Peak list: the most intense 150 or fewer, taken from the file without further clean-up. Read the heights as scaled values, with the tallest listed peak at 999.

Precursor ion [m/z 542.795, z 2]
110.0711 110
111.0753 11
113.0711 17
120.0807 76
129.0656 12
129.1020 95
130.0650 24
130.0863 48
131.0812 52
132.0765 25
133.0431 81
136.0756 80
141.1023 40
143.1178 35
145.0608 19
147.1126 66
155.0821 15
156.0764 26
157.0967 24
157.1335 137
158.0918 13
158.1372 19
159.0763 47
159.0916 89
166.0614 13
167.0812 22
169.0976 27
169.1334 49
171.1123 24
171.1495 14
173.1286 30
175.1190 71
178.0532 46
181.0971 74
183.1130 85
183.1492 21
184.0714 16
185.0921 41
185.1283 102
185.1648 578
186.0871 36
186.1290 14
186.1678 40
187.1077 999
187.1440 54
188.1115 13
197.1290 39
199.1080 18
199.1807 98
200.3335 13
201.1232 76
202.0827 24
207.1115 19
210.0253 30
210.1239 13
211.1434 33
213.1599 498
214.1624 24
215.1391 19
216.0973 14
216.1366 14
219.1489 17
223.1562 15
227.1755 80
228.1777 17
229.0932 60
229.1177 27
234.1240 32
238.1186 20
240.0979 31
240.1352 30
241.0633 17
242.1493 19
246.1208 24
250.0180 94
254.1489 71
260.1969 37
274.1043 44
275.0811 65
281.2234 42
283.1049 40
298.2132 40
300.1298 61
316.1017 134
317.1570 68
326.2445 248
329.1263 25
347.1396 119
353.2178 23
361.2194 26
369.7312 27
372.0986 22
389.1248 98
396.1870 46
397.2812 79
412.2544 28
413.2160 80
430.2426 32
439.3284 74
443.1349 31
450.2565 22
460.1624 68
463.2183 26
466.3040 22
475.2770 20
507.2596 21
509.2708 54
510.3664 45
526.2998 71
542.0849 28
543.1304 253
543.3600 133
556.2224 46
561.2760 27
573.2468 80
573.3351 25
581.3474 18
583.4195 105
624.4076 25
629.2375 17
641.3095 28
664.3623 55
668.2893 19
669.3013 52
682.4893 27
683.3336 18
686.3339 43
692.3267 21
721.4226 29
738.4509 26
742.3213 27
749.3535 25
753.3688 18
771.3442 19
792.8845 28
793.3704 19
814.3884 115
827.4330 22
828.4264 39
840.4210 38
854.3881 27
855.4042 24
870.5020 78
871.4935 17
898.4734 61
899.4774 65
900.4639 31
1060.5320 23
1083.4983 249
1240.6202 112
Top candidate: LVILANNC[+57.0215]PA (confident, 99%)
Mods: carbamidomethylation on C8; Molecular formula: C47H81N13O14S; Share of listed intensity explained: 39%; Source protein: Large ribosomal subunit protein eL30 (Rpl30, P62889); Taxon: Mus musculus; Observed mass: 1083.575 Da; Order taken from the database: L1-V2, P9-A10
Peak labels:
- 187.11: y2
- 185.16: a2
- 213.16: b2
- 326.24: b3
- 347.14: y3
- 389.12: int(NNC[+57.0215])
- 133.04: Imm-C(cam)
- 413.22: int(LANN)
- 397.28: int(VILA)
- 439.33: b4
- 460.16: int(ANNC[+57.0215])
- 899.48: b8 isotope
- 300.13: int(ANN)
- 898.47: b8
- 510.37: b5
- 298.21: int(ILA)
- 186.17: a2 isotope
- 721.42: b7-NH3
- 412.25: int(ILAN)
- 742.32: y7-NH3
- 169.10: y2-H2O
- 738.45: b7
- 329.13: y3-H2O
- 624.41: b6
- 855.40: y8-NH3
- 214.16: b2 isotope
- 629.24: y6-NH3
- 188.11: y2 isotope

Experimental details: Sample from Mus musculus. Sample conditions: strain: EGFP-SSC cell line; material: spermatogonial stem cell lysate; treatment: H3S10ph peptide bait; time: 48 h differentiation co-culture; extract: biotin-streptavidin peptide pull-down, on-bead digest. The peptides result from digestion with trypsin. For these measurements the instrument was Orbitrap Fusion Lumos. Peaks come from MaxQuant's processed lists, in which most multiply charged fragments are given as 1+.